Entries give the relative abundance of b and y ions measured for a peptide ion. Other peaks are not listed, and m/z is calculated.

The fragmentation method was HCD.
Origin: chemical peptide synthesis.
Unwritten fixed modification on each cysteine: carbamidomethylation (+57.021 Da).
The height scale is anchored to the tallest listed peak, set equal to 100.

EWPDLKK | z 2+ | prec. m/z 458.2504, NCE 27
BEGIN PEAKS
* 147.113(5) [y1]
* 275.208(6) [y2]
* 300.689(45) [y5++]
* 316.129(6) [b2]
* 388.292(12) [y3]
* 393.729(3) [y6++]
* 503.319(9) [y4]
* 600.372(100) [y5]
* 769.388(2) [b6]
END PEAKS

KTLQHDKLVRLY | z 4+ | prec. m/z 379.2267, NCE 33
BEGIN PEAKS
* 182.081(21) [y1]
* 230.150(4) [b2]
* 295.165(8) [y2]
* 343.234(8) [b3]
* 348.538(3) [y8+++]
* 362.193(6) [b6++]
* 407.247(2) [b10+++]
* 426.240(2) [b7++]
* 428.919(2) [y10+++]
* 451.266(70) [y3]
* 453.774(3) [y7++]
* 462.602(3) [y11+++]
* 482.782(1) [b8++]
* 522.303(40) [y8++]
* 532.317(3) [b9++]
* 550.335(100) [y4]
* 586.333(10) [y9++]
* 642.875(11) [y10++]
* 663.419(45) [y5]
* 723.378(9) [b6]
* 791.514(24) [y6]
* 906.541(26) [y7]
* 1043.600(4) [y8]
END PEAKS

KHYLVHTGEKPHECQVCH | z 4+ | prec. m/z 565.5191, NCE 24
BEGIN PEAKS
* 156.077(9) [y1]
* 266.161(3) [b2]
* 316.107(2) [y2]
* 389.722(8) [b6++]
* 440.245(2) [b7++]
* 476.590(1) [b12+++]
* 494.547(3) [y12+++]
* 540.233(5) [y13+++]
* 597.761(3) [y9++]
* 610.951(2) [y15+++]
* 641.377(2) [b5]
* 648.656(5) [b16+++]
* 665.305(22) [y16+++]
* 690.793(7) [y11++]
* 702.000(8) [b17+++]
* 703.265(2) [y5]
* 710.991(100) [y17+++]
* 714.381(2) [b12++]
* 741.317(14) [y12++]
* 809.846(3) [y13++]
END PEAKS